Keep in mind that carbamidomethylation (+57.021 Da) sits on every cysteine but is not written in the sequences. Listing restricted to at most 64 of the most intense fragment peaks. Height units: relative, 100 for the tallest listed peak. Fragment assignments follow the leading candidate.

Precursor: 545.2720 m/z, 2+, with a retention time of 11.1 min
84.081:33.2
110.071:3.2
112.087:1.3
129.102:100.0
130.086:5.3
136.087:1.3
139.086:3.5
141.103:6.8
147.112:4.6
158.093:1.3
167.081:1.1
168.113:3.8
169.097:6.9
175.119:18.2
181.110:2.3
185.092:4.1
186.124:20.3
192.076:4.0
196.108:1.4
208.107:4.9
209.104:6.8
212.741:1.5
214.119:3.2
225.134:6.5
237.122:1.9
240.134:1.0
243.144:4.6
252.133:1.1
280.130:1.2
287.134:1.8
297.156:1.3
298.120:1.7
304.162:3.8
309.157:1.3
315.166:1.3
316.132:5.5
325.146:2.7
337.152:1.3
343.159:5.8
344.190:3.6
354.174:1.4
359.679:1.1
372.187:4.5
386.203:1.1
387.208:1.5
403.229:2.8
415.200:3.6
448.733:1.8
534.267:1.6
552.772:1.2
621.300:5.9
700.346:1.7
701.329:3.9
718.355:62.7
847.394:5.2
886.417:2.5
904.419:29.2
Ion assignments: 718.355 y6; 84.081 immonium K-NH3; 904.419 y8; 186.124 b2; 175.119 y1; 169.097 b2-NH3; 225.134 b3-H2O; 621.300 y5; 316.132 int PSM; 847.394 y7; 243.144 b3; 372.187 b4; 185.092 int PS; 701.329 y6-NH3; 304.162 y2; 168.113 b2-H2O; 344.190 a4; 415.200 y7-H2O^2; 403.229 y3; 886.417 y8-H2O; 287.134 y2-NH3; 700.346 y6-H2O; 298.120 int PSM-H2O; 534.267 y4; 354.174 b4-H2O; 158.093 y1-NH3; 297.156 int KGE-H2O; 315.166 int KGE; 112.087 immonium R-NH3; 359.679 y6^2; 386.203 y3-NH3; 167.081 int PS-H2O
What it could be:
1) GKGEPSMVER (99%)
Formula: C44H76N14O16S
Calculated monoisotopic mass: 1088.5284 Da
Error: +0.9 ppm
Bond coverage: 8 of 9
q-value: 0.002
Neutral mass: 1088.529 Da
Cleavage: one end was not made by the enzyme

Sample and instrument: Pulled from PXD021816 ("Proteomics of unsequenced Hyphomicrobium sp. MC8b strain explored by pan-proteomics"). Origin (species): Hyphomicrobium sp. MC8b. Sample conditions: strain: MC8b; material: cells; medium: mineral minimal medium; time: exponential phase; genome: PRJEB40967. Proteins were subjected to digestion with trypsin. Mass spectrometer: Q Exactive HF.